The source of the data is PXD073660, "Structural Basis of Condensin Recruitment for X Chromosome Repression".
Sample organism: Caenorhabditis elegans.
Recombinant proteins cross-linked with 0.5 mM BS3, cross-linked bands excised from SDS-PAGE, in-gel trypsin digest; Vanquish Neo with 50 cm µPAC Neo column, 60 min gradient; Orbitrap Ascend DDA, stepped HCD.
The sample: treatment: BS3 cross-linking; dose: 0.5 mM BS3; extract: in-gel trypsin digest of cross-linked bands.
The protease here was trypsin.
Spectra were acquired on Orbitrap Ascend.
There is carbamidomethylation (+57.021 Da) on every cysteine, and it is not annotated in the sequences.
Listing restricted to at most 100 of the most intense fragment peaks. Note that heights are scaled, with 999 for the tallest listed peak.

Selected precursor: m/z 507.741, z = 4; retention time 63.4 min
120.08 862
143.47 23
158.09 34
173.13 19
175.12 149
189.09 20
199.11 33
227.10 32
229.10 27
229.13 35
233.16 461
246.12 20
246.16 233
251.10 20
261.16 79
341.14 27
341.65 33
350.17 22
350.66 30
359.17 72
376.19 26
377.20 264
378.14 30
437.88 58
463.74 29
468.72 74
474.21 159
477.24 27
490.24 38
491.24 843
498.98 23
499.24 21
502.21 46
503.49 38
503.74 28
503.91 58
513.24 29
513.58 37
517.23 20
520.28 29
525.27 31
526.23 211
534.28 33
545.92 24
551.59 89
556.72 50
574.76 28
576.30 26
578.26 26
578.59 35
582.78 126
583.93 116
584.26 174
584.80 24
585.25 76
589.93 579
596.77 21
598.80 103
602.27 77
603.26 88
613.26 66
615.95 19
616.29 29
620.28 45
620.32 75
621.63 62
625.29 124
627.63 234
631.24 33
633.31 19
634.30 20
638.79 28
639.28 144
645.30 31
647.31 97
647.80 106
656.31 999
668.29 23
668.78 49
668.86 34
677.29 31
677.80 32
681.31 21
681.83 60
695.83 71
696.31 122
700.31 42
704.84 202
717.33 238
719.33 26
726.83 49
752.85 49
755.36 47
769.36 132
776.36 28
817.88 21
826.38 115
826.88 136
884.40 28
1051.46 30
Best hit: FLDTVVQLLEDPENMAR and a calcium ion in place of two protons (+37.947 Da), position not fixed by the fragments
Match probability: 90%
Organism: Caenorhabditis elegans
Observed mass: 2026.935 Da
Assigned peaks: 175.12 is y1, 246.16 is y2, 377.20 is y3, 491.24 is y4, 246.12 is y4(2+), 620.28 is y5, 717.33 is y6, 359.17 is y6(2+), 556.72 is y9(2+), 613.26 is y10(2+), 677.29 is y11(2+), 726.83 is y12(2+), 776.36 is y13(2+), 826.88 is y14(2+), 884.40 is y15(2+), 261.16 is b2, 376.19 is b3, 477.24 is b4, 576.30 is b5, 158.09 is y1-NH3, 229.13 is y2-NH3, 474.21 is y4-NH3, 602.27 is y5-H2O, 603.26 is y5-NH3, 700.31 is y6-NH3, 350.17 is y6-H2O(2+), 350.66 is y6-NH3(2+), 668.29 is y11-H2O(2+), 668.78 is y11-NH3(2+), 817.88 is y14-H2O(2+), 233.16 is a2, 503.49 is p-NH3(4+), 199.11 is int PE-CO, 227.10 is int PE, 341.14 is int PEN, 120.08 is imm(F), 503.74 is p-NH3(4+) M+1, 677.80 is y11(2+) M+1